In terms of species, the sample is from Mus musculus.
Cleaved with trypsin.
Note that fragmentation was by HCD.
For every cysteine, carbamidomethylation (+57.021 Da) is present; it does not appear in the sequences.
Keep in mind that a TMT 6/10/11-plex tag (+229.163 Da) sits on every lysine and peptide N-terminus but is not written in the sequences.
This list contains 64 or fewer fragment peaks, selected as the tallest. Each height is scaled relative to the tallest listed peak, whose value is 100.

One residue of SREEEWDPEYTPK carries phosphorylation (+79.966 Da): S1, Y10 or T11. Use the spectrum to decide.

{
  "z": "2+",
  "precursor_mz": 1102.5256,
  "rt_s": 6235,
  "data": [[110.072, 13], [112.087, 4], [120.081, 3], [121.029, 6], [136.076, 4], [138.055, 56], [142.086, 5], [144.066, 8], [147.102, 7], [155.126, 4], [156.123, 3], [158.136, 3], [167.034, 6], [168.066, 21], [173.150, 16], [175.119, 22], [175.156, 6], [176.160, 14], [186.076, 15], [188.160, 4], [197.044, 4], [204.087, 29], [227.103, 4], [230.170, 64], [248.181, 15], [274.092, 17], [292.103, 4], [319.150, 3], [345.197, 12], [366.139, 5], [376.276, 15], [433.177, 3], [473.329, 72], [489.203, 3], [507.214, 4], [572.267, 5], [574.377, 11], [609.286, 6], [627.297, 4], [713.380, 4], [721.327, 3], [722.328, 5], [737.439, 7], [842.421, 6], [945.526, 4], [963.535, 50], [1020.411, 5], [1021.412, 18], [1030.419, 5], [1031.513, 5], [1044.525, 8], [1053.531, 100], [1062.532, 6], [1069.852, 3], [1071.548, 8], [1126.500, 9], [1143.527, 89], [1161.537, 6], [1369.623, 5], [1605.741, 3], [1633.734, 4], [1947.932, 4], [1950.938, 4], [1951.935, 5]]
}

It is S1, and not Y10, that fits y4 at 737.439 and y6 at 963.535. Putting the modification on S1 matches y3 at 574.377, y4 at 737.439 and y6 at 963.535; putting it on T11 does not. The modification is assigned to S1: S[Phospho]REEEWDPEYTPK.

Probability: 99%
Labelled peaks:
376.276,y1
473.329,y2
574.377,y3
737.439,y4
963.535,y6
945.526,y6-H2O
713.380,b4-H3PO4
842.421,b5-H3PO4
1143.527,b7-H3PO4
572.267,b7-H3PO4^2
1369.623,b9-H3PO4
1633.734,b11-H3PO4
1053.531,prec-H3PO4^2
227.103,internal PE
112.087,immonium R-NH3
136.076,immonium Y
230.170,whole tag